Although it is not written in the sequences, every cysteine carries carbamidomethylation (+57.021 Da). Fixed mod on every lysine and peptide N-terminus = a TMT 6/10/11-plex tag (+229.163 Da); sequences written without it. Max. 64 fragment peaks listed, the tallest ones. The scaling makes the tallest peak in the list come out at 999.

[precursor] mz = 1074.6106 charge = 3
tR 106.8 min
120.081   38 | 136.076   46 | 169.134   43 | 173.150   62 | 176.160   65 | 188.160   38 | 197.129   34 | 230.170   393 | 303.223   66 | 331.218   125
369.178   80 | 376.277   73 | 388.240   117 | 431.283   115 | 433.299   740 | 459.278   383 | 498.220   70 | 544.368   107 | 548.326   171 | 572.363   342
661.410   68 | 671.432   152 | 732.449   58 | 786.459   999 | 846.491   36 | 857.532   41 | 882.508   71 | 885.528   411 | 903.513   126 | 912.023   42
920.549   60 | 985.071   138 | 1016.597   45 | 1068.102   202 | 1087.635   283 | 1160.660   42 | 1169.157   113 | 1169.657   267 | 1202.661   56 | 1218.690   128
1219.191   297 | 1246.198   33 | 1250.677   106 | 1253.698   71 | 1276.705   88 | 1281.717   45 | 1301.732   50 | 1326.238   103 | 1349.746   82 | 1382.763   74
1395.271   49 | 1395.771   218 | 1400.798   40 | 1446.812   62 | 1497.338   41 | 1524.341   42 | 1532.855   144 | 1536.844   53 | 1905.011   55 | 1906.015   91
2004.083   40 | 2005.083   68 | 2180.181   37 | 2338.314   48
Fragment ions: 376.277: y1 +K, 433.299: y2 +G, 548.326: y3 +D, 661.410: y4 +I, 732.449: y5 +A, 846.491: y6 +N, 903.513: y7 +G, 1016.597: y8 +L, 1087.635: y9 +A, 1202.661: y10 +D, 1301.732: y11 +V, 1400.798: y12 +V, 920.549: y16^2, 985.071: y17^2 +E, 1169.157: y21^2, 1218.690: y22^2 +V, 331.218: b1 +T, 388.240: b2 +G, 459.278: b3 +A, 572.363: b4 +I, 671.432: b5 +V, 786.459: b6 +D, 885.528: b7 +V, 1253.698: b11, 1068.102: b19^2, 1395.271: b26^2, 303.223: a1, 431.283: a3, 544.368: a4, 857.532: a7, 169.134: int. VP-CO, 197.129: int. VP, 369.178: int. PVGD, 498.220: int. PVGDE, 230.170: whole tag, 1169.657: y21^2 M+1, 1219.191: y22^2 M+1
Rank 1: TGAIVDVPVGDELLGRVVDALGNAIDGK - 0.99
Formula: C136[13C]8H243N35[15N]2O45 | Calculated mass: 3220.8073 Da | Matched intensity: 78% | Bond coverage: 21 of 27 | From protein: ATP synthase subunit alpha, mitochondrial (blw, P35381) | Protein's organism: Drosophila melanogaster | Neutral mass: 3220.810 Da | Order not fixed by the main ion series: P8-D11, L13-R16

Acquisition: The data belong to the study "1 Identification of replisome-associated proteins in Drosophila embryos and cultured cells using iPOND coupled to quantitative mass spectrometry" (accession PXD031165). Species sampled: Drosophila melanogaster. The sample: extract: iPOND streptavidin pull-down of EdU-labelled nascent chromatin; multiplexed conditions: EdU pulse and thymidine chase replicates. Peptides were generated by digestion with trypsin. Precursor fragmentation: HCD.